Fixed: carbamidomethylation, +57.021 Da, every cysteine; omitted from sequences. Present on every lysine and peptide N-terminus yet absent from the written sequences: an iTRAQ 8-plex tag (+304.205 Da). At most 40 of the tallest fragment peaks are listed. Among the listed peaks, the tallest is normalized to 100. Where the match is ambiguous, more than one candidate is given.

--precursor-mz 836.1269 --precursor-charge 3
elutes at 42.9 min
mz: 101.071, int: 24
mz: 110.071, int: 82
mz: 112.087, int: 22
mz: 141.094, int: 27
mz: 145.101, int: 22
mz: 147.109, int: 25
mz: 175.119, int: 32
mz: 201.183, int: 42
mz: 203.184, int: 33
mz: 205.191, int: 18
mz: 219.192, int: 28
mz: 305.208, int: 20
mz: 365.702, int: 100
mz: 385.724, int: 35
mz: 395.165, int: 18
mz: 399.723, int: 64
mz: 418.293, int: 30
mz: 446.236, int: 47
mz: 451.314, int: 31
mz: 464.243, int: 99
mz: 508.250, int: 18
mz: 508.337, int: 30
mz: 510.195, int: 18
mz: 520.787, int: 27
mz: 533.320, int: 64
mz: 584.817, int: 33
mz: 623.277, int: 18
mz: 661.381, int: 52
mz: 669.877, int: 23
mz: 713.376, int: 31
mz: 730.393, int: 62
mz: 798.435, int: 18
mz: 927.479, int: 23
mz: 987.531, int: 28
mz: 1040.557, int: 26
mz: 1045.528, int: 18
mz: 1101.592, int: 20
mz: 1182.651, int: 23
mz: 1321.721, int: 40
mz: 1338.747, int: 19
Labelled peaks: 175.119: y1, 446.236: y4, 730.393: y6, 365.702: y6++, 1338.747: y12, 669.877: y12++, 987.531: y18++, 418.293: b1, 533.320: b2, 661.381: b4, 798.435: b5, 399.723: b5++, 927.479: b6, 464.243: b6++, 1040.557: b7, 520.787: b7++, 584.817: b8++, 713.376: y6-NH3, 1321.721: y12-NH3, 395.165: internal AGHE, 508.250: internal HELQ, 101.071: immonium Q, 110.071: immonium H, 112.087: immonium R-NH3
Potential peptides:
* LDAGHELQPLAIVDQRPSSR [very strong]
Chemical formula: C101[13C]7H180N33[15N]O34; Theoretical neutral mass: 2505.3606 Da; Precursor mass error: -0.7 ppm; Share of listed intensity explained: 70%; Bond coverage: 10 of 19; Source protein: Gap junction protein (GJA1, A0A452DQ32); Position in protein: 347-366; Species: Capra hircus; Measured neutral mass: 2505.359 Da; Order not fixed by the main ion series: A3-G4, P9-D14, Q15-R16, P17-S19

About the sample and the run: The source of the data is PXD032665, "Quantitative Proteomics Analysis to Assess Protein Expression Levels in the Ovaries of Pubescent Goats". Source species: Capra hircus. Digestion protease: trypsin. The experiment used Q Exactive HF as its mass spectrometer.